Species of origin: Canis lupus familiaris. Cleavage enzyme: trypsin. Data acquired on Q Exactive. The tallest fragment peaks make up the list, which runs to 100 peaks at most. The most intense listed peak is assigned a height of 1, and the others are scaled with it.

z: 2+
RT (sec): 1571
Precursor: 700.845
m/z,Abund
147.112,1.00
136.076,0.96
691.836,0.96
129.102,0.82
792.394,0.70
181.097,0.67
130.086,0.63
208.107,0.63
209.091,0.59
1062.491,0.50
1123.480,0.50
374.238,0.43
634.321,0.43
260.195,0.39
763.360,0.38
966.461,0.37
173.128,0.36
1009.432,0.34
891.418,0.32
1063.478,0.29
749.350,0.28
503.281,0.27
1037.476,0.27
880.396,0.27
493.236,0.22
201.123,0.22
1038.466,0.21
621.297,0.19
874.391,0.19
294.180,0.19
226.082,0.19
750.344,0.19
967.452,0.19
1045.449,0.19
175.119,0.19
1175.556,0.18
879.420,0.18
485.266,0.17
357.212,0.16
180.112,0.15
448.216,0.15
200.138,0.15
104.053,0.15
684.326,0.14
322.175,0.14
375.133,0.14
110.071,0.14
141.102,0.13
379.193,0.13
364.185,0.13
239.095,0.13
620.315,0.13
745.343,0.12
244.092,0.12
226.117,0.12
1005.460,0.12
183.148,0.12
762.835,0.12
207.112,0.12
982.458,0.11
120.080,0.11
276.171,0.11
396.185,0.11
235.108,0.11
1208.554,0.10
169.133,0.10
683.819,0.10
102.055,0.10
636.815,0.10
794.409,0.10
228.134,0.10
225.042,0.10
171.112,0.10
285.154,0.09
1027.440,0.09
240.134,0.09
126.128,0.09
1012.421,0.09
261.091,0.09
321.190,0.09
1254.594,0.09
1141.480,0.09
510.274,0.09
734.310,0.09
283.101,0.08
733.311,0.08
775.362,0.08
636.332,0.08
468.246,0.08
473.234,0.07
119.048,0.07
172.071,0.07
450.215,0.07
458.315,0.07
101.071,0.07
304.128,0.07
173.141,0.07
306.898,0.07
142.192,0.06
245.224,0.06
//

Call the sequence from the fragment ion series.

Neutral mass 1399.675 Da (precursor m/z 700.845, 2+).

y series from the C-terminal end, starting value H2O + H+ (19.018):
y1 147.112: +128.094 = K
y2 260.195: +113.083 = L/I
y3 374.238: +114.043 = N
y4 503.281: +129.043 = E
y5 634.321: +131.040 = M
y6 763.360: +129.039 = E
y7 891.418: +128.058 = Q
y8 1005.460: +114.042 = N
y9 1062.491: +57.031 = G
y10 1175.556: +113.065 = L/I
MH+ exceeds the last y ion by 225.13, corresponding to tentatively P + Q, order unknown

b ladder as read from the N-terminus, with a proton (1.007) as the base:
b2 226.117: +225.110 = tentatively P + Q, order unknown
b 1027.440: +801.323 = a gap, not read here
b 1141.480: +114.040 = N
End of the b ladder to MH+ - H2O: 241.19 = tentatively K + L/I, order unknown

Sequence with mass gaps: [gap 225.110]LGNQEMENLK. Any L could be I.

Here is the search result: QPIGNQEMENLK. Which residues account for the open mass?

- QP: calculated 225.111, observed 225.110
The peptide's calculated mass is 1399.677 Da.

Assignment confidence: confident
Fragment annotation: 147.112: y1 +K; 260.195: y2 +L; 374.238: y3 +N; 503.281: y4 +E; 634.321: y5 +M; 763.360: y6 +E; 891.418: y7 +Q; 1005.460: y8 +N; 1062.491: y9 +G; 1175.556: y10 +I; 636.815: y11^2 +P; 226.117: b2 +QP; 1027.440: b9; 1141.480: b10 +N; 129.102: y1-H2O; 130.086: y1-NH3; 357.212: y3-NH3; 485.266: y4-H2O; 745.343: y6-H2O; 874.391: y7-NH3; 1045.449: y9-NH3; 208.107: b2-H2O; 209.091: b2-NH3; 321.190: b3-H2O; 322.175: b3-NH3; 379.193: b4-NH3; 493.236: b5-NH3; 620.315: b6-H2O; 621.297: b6-NH3; 749.350: b7-H2O; 750.344: b7-NH3; 880.396: b8-H2O; 1009.432: b9-H2O; 1123.480: b10-H2O; 101.071: a1; 691.836: parent-H2O^2; 171.112: int. IG; 172.071: int. GN; 200.138: int. NL-CO; 226.082: int. EN-H2O; 228.134: int. NL; 244.092: int. EN; 261.091: int. EM; 285.154: int. IGN; 375.133: int. MEN; 102.055: imm E; 104.053: imm M